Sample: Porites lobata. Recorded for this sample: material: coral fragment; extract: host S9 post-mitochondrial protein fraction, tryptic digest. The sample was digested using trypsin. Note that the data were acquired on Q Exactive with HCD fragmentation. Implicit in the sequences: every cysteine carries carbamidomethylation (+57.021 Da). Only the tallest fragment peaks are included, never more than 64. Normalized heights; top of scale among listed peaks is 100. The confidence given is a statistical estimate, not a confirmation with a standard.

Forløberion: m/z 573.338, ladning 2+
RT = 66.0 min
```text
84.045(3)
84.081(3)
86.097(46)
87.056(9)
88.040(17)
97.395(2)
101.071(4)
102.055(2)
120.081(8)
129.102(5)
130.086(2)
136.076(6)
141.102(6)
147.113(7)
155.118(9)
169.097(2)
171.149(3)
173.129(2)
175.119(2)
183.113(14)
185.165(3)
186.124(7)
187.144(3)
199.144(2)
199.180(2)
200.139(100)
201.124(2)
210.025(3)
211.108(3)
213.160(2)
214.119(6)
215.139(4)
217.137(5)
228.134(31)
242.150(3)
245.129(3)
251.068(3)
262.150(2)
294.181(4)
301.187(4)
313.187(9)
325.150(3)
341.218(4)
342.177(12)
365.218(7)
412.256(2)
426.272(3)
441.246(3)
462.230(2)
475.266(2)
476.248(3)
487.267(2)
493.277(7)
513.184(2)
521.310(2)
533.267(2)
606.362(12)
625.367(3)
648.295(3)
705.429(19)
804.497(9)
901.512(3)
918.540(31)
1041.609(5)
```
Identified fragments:
  84.05 Q-NH3 immonium
  84.08 K-NH3 immonium
  86.10 L/I immonium
  87.06 a(1)
  101.07 Q immonium
  120.08 F immonium
  129.10 y(1)-H2O
  130.09 y(1)-NH3
  147.11 y(1)
  171.15 internal VV-CO
  185.17 internal VI-CO
  186.12 internal NV-CO
  199.14 internal VV
  200.14 a(2)
  211.11 b(2)-NH3
  213.16 internal VI
  214.12 internal NV
  228.13 b(2)
  242.15 internal IQ
  294.18 y(2)
  313.19 internal NVV
  325.15 b(3)-NH3
  341.22 internal VIQ
  342.18 b(3)
  365.22 y(3)
  412.26 internal VIQA
  426.27 internal INVV
  441.25 b(4)
  475.27 y(4)-H2O
  476.25 y(4)-NH3
  493.28 y(4)
  606.36 y(5)
  705.43 y(6)
  804.50 y(7)
  901.51 y(8)-NH3
  918.54 y(8)
Top candidate: NINVVIQAFK
Probability: 0.99
Calculated monoisotopic mass: 1144.6604 Da
Matched intensity: 77%
Order taken from the database: N1-I2